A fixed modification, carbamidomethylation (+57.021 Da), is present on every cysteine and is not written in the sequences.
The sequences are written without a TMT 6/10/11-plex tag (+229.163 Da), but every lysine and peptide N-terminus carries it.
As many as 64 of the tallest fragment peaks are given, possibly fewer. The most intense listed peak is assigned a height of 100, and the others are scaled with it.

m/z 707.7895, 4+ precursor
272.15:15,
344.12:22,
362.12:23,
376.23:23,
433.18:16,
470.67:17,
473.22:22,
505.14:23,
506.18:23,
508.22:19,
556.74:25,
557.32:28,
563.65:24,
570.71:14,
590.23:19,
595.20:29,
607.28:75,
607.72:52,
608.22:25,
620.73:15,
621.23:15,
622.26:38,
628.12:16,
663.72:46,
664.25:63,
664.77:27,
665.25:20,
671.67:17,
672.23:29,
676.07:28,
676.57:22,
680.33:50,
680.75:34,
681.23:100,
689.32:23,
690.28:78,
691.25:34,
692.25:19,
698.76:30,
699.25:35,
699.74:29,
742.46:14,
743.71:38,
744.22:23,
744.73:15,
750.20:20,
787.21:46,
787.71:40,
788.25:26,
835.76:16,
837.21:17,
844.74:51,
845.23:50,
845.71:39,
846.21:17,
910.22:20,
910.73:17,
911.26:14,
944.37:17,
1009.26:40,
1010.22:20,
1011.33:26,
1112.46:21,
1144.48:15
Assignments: a2 (433.18) | b3 (590.23) | y12++ (607.28) | y13++ (664.25) | y14++ (743.71) | b4 (750.20) | y15++ (787.21) | b5 (837.21) | y16++ (844.74) | y17++ (910.73) | b7 (1009.26) | b7 isotope (1010.22) | a8 (1112.46)
Proposed peptide: ACECSGDMDSCISPEGGLCSGHGR (90%)
Modifications: only the fixed ones | Calculated monoisotopic mass: 2827.1291 Da | Mass error: -0.1 ppm | Protein: Integrin beta-7 (ITGB7, P26010) | Position in protein: 595-618 | Organism: Homo sapiens | Stretches of unproven order: A1-E3, G6-D7, S13-R24

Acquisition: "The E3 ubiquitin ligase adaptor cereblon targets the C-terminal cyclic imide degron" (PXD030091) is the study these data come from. The study covers Homo sapiens and Bos taurus. Sample details: strain: MM.1S; material: cells. Proteins were subjected to digestion with trypsin. The instrument in this experiment was Orbitrap Fusion Lumos; ions were fragmented by CID. Fragment tolerance: 0.5 m/z.